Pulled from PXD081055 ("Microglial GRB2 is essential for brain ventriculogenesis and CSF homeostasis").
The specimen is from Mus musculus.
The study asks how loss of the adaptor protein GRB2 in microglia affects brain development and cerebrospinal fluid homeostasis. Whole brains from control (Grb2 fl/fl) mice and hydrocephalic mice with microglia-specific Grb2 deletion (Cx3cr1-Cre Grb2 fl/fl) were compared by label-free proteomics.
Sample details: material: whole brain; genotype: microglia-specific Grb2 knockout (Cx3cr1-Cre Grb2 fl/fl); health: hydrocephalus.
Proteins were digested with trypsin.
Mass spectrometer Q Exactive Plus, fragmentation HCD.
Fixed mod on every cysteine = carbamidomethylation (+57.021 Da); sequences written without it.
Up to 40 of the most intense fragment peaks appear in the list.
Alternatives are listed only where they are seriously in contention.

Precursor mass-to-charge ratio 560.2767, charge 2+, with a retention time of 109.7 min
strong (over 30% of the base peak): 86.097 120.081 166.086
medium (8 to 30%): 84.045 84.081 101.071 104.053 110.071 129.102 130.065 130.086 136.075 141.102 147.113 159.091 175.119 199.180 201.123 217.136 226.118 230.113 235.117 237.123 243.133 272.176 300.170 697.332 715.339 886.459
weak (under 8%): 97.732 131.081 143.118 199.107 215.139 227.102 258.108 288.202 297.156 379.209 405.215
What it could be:
1. LWTQEGPAAF: more likely than not, 70%
Observed mass: 1118.539 Da
What each peak is:
immonium E-H2O	84.045
immonium L/I	86.097
immonium Q	101.071
immonium F	120.081
immonium W	159.091
y1	166.086
internal GPA	226.118
internal TQ	230.113
y2	237.123
internal QE	258.108
a2	272.176
internal GPAA	297.156
b2	300.170
y4	405.215
b6-H2O	697.332
b6	715.339